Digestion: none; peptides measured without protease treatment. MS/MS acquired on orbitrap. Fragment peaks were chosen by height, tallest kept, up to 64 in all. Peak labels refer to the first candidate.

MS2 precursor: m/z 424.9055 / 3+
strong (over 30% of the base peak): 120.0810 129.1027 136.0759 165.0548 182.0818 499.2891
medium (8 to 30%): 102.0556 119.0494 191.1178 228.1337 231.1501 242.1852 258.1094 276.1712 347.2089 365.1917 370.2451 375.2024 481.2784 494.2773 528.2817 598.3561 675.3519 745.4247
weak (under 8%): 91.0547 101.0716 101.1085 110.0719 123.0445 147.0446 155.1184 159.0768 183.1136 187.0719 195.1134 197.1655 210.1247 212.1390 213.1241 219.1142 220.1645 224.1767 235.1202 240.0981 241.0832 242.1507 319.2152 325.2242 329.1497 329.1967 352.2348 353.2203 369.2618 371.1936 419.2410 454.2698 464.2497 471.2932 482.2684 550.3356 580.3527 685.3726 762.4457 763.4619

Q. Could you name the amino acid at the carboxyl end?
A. Tyrosine, written Y.

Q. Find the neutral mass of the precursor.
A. First m/z − 1.00728, then × 3: 1271.695 Da.

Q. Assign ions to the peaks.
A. immonium Q 101.0716 | a1 101.1085 | immonium E 102.0556 | immonium F 120.0810 | immonium Y 136.0759 | y1 182.0818 | int. AF-CO 191.1178 | int. AF 219.1142 | b2-H2O 224.1767 | int. QE-H2O 240.0981 | int. LQ 242.1507 | b2 242.1852 | int. QE 258.1094 | int. FK 276.1712 | y2 329.1497 | int. FKA 347.2089 | b3-H2O 352.2348 | b3-NH3 353.2203 | b3 370.2451 | int. LQE 371.1936 | a4 471.2932 | b4-H2O 481.2784 | int. FKAF 494.2773 | b4 499.2891 | y4 528.2817 | b5 598.3561 | y5 675.3519 | b6 745.4247

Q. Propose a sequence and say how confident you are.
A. KLQEVFKAFY
Estimated confidence: very high, 99%

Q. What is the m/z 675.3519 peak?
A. Assignment for m/z 675.3519: y5, i.e. the last 5 residues (FKAFY), charge 1+.

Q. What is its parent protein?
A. Cullin-4A (CUL4A, Q13619), residues 549 to 558.

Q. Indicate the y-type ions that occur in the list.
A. y1, y2, y4 and y5.

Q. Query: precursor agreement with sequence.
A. theoretical_mz=424.9044; error=+2.6 ppm.